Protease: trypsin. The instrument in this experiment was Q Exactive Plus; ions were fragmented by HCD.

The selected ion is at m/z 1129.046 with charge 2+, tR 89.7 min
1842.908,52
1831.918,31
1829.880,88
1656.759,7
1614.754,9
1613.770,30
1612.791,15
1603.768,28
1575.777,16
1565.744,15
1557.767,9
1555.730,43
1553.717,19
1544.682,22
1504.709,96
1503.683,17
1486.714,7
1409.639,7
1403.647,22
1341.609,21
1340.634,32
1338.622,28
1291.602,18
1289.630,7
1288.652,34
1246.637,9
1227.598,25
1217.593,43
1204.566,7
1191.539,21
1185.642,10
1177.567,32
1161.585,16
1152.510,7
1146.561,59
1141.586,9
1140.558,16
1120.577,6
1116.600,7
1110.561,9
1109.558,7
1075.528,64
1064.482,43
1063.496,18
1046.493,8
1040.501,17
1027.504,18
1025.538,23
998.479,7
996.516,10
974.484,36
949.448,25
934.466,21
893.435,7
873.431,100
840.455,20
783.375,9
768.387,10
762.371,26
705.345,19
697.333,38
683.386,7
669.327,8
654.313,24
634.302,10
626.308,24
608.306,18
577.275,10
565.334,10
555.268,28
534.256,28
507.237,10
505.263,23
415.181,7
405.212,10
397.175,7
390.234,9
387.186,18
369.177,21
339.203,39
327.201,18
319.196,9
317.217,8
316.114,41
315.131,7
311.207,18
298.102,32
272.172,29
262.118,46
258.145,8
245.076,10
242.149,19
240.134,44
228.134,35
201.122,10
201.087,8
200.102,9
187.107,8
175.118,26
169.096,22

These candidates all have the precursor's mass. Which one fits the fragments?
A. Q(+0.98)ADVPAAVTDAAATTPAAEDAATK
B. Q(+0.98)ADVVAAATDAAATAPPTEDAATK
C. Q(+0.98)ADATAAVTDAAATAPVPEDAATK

A fits best. Count of matched b and y ions: 20 for A, 8 for B and 6 for C.

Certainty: almost certain, 99%
Assignments:
201.087 → b(2)
240.134 → internal-PAA
242.149 → internal-AAV
298.102 → b(3)-H2O
316.114 → b(3)
319.196 → y(3)
339.203 → internal-VPAA
369.177 → internal-PAAE
387.186 → a(4)
390.234 → y(4)
397.175 → b(4)-H2O
415.181 → b(4)
505.263 → y(5)
634.302 → y(6)
654.313 → b(7)
705.345 → y(7)
873.431 → y(9)
974.484 → y(10)
1040.501 → b(11)
1075.528 → y(11)
1146.561 → y(12)
1217.593 → y(13)
1288.652 → y(14)
1403.647 → y(15)
1486.714 → y(16)-H2O
1504.709 → y(16)
1603.768 → y(17)
1842.908 → y(20)